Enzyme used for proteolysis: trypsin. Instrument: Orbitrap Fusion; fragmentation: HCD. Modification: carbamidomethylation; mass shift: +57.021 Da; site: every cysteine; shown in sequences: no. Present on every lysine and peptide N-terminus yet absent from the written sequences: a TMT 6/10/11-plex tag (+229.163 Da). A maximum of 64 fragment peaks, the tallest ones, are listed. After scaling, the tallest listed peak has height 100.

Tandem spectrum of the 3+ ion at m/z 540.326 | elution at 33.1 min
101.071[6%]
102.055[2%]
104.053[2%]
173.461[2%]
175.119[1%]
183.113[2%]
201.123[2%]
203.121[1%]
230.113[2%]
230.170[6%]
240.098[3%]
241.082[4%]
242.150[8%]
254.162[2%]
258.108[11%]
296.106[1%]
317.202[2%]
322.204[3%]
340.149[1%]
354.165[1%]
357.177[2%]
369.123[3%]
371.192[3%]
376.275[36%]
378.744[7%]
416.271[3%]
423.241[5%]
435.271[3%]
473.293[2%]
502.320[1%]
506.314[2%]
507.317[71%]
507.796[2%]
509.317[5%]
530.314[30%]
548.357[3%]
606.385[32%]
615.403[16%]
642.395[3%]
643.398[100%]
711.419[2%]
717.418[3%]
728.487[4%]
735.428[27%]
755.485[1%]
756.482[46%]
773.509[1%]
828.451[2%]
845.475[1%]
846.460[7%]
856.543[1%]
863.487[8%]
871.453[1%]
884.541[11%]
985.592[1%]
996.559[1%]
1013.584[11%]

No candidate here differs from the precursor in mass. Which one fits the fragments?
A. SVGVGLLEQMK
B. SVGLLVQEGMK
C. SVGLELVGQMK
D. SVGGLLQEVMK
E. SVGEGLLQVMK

The answer is D, SVGGLLQEVMK. Totals of matched b and y ions: 6 for A, 6 for B, 6 for C, 14 for D and 9 for E.

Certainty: high
Fragment matches: 643.398 [b5] | 507.317 [y2] | 756.482 [b6] | 376.275 [y1] | 606.385 [y3] | 530.314 [b4] | 735.428 [y4] | 615.403 [a5] | 1013.584 [b8] | 258.108 [int(QE)] | 884.541 [b7] | 863.487 [y5] | 242.150 [int(LQ)] | 846.460 [y5-NH3] | 101.071 [Imm-Q] | 230.170 [intact tag] | 423.241 [y5-H2O++] | 728.487 [a6] | 240.098 [int(QE-H2O)] | 717.418 [y4-H2O] | 416.271 [b2] | 371.192 [int(LQE)] | 230.113 [int(QE-CO)] | 102.055 [Imm-E] | 473.293 [b3] | 104.053 [Imm-M] | 317.202 [b1] | 254.162 [y2++] | 357.177 [int(QEV)] | 856.543 [a7] | 996.559 [b8-NH3] | 985.592 [a8] | 845.475 [y5-H2O] | 502.320 [a4]